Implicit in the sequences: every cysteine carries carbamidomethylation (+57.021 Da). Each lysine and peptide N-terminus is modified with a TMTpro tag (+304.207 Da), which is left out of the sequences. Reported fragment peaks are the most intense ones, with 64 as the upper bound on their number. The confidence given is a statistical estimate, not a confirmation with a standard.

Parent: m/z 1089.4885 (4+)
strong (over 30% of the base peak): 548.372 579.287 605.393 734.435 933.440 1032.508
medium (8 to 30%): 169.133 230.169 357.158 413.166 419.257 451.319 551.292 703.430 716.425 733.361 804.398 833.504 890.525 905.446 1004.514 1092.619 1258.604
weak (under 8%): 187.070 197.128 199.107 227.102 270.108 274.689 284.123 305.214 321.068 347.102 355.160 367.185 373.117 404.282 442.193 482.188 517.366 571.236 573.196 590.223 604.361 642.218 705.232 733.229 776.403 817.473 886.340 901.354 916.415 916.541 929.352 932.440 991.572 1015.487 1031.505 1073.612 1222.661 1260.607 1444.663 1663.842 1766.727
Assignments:
mz,ion
451.319,y1 +K
548.372,y2 +P
274.689,y2++
605.393,y3 +G
734.435,y4 +E
833.504,y5 +V
890.525,y6 +G
991.572,y7 +T
1092.619,y8 +T
419.257,b1 +N
579.287,b2 +C
733.361,b4 +PG
804.398,b5 +A
933.440,b6 +E
1032.508,b7 +V
1258.604,b9 +PE
1444.663,b11 +GE
716.425,y4-H2O
916.415,b6-NH3
1015.487,b7-NH3
551.292,a2
776.403,a5
905.446,a6
1004.514,a7
169.133,int(VP-CO)
187.070,int(EG)
197.128,int(VP)
199.107,int(PT)
227.102,int(PE)
270.108,int(PDG)
284.123,int(PEG)
321.068,int(CC)
347.102,int(GEC)
355.160,int(PGAE)
357.158,int(CPV)
373.117,int(CPD)
413.166,int(PEGE)
442.193,int(PTDQ)
571.236,int(PTDQE)
573.196,int(PEGEC)
733.229,int(PEGECC)
305.214,intact tag
Plausible peptides:
1. NCPGAEVPEGECCPVCPDGSESPTDQETTGVEGPK (0.90)
Modifications: only the fixed ones | Molecular formula: C165[13C]14H282N44[15N]4O69S4 | Calculated mass: 4353.9267 Da | Mass error: -0.4 ppm | Backbone bonds with an ion: 16 of 34 | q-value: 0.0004 | Protein: Collagen alpha-1(I) chain (COL1A1, P02452) | Residues: 80-114 | Neutral mass: 4353.925 Da

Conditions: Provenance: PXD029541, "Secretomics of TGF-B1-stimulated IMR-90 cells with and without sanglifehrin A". This one is from Homo sapiens. Sample details: strain: IMR-90; material: lung fibroblast culture supernatant (secretome); method: TMT multiplexed, Orbitrap Fusion Lumos; extract: tryptic peptides. Cleaved with trypsin.